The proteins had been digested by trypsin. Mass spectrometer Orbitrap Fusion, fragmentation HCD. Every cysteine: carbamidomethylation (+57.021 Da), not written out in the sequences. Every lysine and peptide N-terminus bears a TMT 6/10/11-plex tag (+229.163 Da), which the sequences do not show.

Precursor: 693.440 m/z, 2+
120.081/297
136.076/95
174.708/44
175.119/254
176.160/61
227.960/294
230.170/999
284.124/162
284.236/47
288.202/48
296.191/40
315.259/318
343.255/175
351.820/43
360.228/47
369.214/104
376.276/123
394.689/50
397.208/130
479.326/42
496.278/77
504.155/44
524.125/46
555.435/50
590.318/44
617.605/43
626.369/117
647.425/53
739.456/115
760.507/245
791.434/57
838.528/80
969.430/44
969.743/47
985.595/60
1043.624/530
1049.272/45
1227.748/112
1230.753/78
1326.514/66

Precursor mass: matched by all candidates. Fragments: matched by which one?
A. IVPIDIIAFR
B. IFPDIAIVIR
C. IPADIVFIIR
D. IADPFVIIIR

Answer C: IPADIVFIIR. b and y ions matched to peaks: 3 for A, 4 for B, 10 for C and 7 for D.

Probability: 99%
Assigned peaks:
  120.08 imm(F)
  175.12 y1
  230.17 tag ion
  284.12 internal-PAD
  288.20 y2
  315.26 a1
  343.26 b1
  360.23 internal-IVF
  397.21 internal-PADI
  496.28 internal-PADIV
  626.37 b4
  647.43 y5
  739.46 b5
  760.51 y6
  838.53 b6
  985.60 b7
  1043.62 y9